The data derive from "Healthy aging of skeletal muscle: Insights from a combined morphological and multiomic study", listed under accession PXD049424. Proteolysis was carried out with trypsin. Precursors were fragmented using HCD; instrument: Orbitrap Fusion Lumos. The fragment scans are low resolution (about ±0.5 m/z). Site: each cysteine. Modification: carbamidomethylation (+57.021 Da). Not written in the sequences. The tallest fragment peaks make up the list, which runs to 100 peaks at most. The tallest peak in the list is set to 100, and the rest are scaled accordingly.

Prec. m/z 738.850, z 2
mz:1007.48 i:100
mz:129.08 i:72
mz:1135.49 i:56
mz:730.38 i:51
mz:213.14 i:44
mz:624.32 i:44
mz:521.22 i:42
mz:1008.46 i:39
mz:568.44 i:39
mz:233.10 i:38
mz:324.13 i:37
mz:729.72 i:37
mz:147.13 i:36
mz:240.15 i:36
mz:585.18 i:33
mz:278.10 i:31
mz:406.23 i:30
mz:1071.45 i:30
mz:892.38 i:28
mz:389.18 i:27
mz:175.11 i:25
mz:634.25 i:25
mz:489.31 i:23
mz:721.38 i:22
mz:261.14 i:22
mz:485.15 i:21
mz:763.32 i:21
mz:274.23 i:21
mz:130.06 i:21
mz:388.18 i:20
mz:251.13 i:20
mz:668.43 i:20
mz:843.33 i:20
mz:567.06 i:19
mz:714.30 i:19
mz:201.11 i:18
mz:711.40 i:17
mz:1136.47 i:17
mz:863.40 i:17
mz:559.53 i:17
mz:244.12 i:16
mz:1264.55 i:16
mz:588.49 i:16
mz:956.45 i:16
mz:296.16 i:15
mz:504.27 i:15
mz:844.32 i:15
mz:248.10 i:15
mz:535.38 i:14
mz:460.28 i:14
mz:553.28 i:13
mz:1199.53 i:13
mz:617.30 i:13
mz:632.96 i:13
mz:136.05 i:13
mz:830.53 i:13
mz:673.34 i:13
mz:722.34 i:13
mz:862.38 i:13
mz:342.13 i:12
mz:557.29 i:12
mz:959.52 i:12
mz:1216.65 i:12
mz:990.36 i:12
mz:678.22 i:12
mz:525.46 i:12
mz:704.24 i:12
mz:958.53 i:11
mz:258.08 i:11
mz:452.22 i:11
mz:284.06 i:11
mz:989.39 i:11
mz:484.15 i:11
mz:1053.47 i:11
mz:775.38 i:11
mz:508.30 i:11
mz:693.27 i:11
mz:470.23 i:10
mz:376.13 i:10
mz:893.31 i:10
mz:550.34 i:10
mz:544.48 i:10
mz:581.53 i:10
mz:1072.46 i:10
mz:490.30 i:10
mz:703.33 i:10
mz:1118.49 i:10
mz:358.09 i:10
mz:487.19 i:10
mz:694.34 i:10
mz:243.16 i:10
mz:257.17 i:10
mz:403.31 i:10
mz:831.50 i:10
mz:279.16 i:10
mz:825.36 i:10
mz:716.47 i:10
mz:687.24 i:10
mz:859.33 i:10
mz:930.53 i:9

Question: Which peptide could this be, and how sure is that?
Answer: [Formyl]-IAEKDEEIDQMK (fairly confident)

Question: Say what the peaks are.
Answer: 129.08 [y1-H2O], 147.13 [y1], 213.14 [b2], 261.14 [y2-NH3], 278.10 [y2], 324.13 [b3-H2O], 342.13 [b3], 388.18 [y3-H2O], 389.18 [y3-NH3], 406.23 [y3], 452.22 [b4-H2O], 470.23 [b4], 504.27 [y8^2 or y4-NH3], 521.22 [y4], 557.29 [a5], 568.44 [y9^2], 585.18 [b5], 617.30 [y5-NH3], 632.96 [y10^2], 634.25 [y5], 668.43 [y11^2], 714.30 [b6], 729.72 [prec-H2O^2], 763.32 [y6], 825.36 [b7-H2O], 843.33 [b7], 892.38 [y7], 893.31 [y7 iso1], 956.45 [b8], 989.39 [y8-H2O], 990.36 [y8-NH3], 1007.48 [y8], 1008.46 [y8 iso1], 1053.47 [b9-H2O], 1071.45 [b9], 1072.46 [b9 iso1], 1118.49 [y9-NH3], 1135.49 [y9], 1136.47 [y9 iso1], 1199.53 [b10], 1264.55 [y10]

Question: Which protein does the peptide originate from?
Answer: Myosin-1 (MYH1, P12882), residues 1580 to 1591.